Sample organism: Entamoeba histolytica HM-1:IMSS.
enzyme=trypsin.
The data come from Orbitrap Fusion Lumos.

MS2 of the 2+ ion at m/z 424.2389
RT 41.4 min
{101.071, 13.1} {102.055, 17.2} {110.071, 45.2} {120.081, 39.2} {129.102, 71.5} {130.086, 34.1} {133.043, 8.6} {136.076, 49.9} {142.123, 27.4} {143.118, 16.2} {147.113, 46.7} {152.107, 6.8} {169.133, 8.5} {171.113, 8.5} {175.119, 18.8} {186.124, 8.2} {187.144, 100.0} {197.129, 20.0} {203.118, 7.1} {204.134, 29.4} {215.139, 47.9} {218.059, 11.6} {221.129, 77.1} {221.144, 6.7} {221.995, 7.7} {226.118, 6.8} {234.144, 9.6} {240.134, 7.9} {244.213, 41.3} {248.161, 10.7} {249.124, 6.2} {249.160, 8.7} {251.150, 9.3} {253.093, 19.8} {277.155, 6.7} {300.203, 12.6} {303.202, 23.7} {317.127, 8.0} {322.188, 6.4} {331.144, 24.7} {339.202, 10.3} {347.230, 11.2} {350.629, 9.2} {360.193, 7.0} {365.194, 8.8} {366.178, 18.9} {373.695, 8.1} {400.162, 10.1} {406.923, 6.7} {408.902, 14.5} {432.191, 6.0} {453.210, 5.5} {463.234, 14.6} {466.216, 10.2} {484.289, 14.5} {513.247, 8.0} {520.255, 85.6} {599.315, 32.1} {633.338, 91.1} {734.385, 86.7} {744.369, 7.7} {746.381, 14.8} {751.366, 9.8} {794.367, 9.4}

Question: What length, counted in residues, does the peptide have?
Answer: Its length is 8 residues.

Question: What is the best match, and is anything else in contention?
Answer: ITIGC[Carbamidomethyl]VGK [very high, 99%]

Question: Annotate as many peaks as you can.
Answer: 129.102 [y1-18], 130.086 [y1-17], 133.043 [imm(C(cam))], 143.118 [int(IG-28)], 147.113 [y1], 171.113 [int(IG)], 186.124 [y2-18], 187.144 [a2], 197.129 [b2-18], 204.134 [y2], 215.139 [b2], 218.059 [int(GC[Carbamidomethyl])], 303.202 [y3], 317.127 [int(GC[Carbamidomethyl]V)], 331.144 [int(IGC[Carbamidomethyl])], 432.191 [int(TIGC[Carbamidomethyl])], 463.234 [y4], 520.255 [y5], 633.338 [y6], 734.385 [y7]